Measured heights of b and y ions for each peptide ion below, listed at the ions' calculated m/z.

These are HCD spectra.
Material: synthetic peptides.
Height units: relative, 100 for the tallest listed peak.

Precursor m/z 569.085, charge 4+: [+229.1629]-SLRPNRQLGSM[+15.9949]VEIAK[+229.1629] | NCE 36
224.160	3	y2++
280.702	2	y3++
293.697	10	b3++
317.202	1	b1
318.533	1	b6+++
361.219	2	b7+++
376.276	49	y1
417.921	1	b9+++
430.286	2	b2
446.932	8	b10+++
447.313	100	y2
477.296	3	b6++
495.943	19	b11+++
528.966	6	b12+++
541.325	25	b7++
560.397	52	y3
563.317	8	y13+++
571.980	34	b13+++
586.387	1	b3
609.675	6	b14+++
626.378	2	b9++
633.354	2	b15+++
660.873	4	y10++
669.894	4	b10++
689.440	29	y4
738.924	2	y11++
743.411	6	b11++
788.508	8	y5
792.946	2	b12++
844.472	4	y13++
857.467	11	b13++
935.543	2	y6
949.528	2	b15++

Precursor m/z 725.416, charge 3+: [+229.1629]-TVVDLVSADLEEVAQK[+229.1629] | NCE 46
331.218	11	b1
376.276	33	y1
430.286	17	b2
504.334	20	y2
529.355	12	b3
575.371	28	y3
644.382	100	b4
674.440	8	y4
757.466	51	b5
803.482	4	y5
856.534	16	b6
932.525	1	y6
943.566	4	b7
1129.630	10	b9

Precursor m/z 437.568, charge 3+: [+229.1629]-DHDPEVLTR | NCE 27
175.119	9	y1
241.632	47	b2++
244.663	1	y4++
276.167	8	y2
299.145	100	b3++
345.197	13	b1
347.672	11	b4++
357.711	89	y6++
389.251	34	y3
412.193	36	b5++
415.224	4	y7++
461.727	7	b6++
482.256	28	b2
488.319	49	y4
597.283	83	b3
617.362	28	y5
694.336	1	b4
714.414	50	y6
823.378	2	b5
829.441	1	y7

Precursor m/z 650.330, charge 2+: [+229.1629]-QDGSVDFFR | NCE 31
175.119	27	y1
322.187	3	y2
358.229	11	b1
469.256	88	y3
473.256	36	b2
617.309	8	b4
716.378	9	b5
827.405	46	y7
831.405	100	b6
942.432	15	y8
978.473	25	b7
1125.541	14	b8

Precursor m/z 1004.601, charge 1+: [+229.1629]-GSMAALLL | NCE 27
287.192	2	b1
374.224	5	b2
505.264	15	b3
576.301	28	b4
647.338	61	b5
760.422	100	b6
873.507	91	b7

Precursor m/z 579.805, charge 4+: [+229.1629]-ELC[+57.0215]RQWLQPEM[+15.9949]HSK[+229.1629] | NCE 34
300.687	37	y3++
359.213	4	b1
374.205	19	y4++
376.276	33	y1
394.718	9	b4++
458.747	4	b5++
463.308	100	y2
472.297	4	b2
487.252	14	y6++
551.787	24	b6++
600.367	33	y3
607.824	3	y8++
608.329	41	b7++
618.638	3	b12+++
632.328	5	b3
647.648	4	b13+++
672.358	97	b8++
747.402	3	y4
785.406	62	b10++
858.924	9	b11++